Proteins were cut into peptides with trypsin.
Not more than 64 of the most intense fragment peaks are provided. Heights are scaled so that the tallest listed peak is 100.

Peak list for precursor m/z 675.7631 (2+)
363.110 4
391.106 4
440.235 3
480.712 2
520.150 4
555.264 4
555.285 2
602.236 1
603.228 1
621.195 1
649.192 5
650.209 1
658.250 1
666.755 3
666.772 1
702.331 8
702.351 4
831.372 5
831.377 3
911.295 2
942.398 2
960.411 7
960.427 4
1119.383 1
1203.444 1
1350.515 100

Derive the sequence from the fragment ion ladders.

The uncharged mass of the precursor at m/z 675.7631 (2+) is 1349.512 Da.

y series from the C-terminal end, starting value H2O + H+ (19.018):
y ion 440.235: +421.217 = a gap (residues unknown)
y ion 555.264: +115.029 = D
y ion 702.331: +147.067 = F
y ion 831.372: +129.041 = E
y ion 960.411: +129.039 = E
y ion 1203.444: +243.033 = Y(+79.97)
Intact peptide (MH+) less the final y ion: 147.07 = F

b ladder, read from the N-terminal end, beginning with a proton (1.007):
b ion 391.106: +390.099 = a gap (residues unknown)
b ion 520.150: +129.044 = E
b ion 649.192: +129.042 = E
b ion 911.295: +262.103 = tentatively D + F, order unknown
b ion 1119.383: +208.088 = tentatively A + H, order unknown
Whole peptide (MH+, less water) minus the last b ion: 213.13 = tentatively G + R, or N + V, order unknown

The steps fix FY(ph)EEFD[208.088 Da][213.13 Da], where a mass stands for residues that they leave open.

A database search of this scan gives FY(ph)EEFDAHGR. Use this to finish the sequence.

208.088 Da is AH, whose residues add up to 208.096.
213.13 Da is GR, whose residues add up to 213.123.
The peptide's calculated mass is 1349.508 Da.

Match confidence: firm
Marked peaks: precursor (1350.515), y6 (702.331), y8 (960.411), y7 (831.372), b4 (649.192), b3 (520.150), y5 (555.264), a2 (363.110), b2 (391.106), precursor-H2O(2+) (666.755), y4 (440.235), b6 (911.295), y8-H2O (942.398), y8(2+) (480.712), y9 (1203.444), y9(2+) (602.236), a4 (621.195), b8 (1119.383)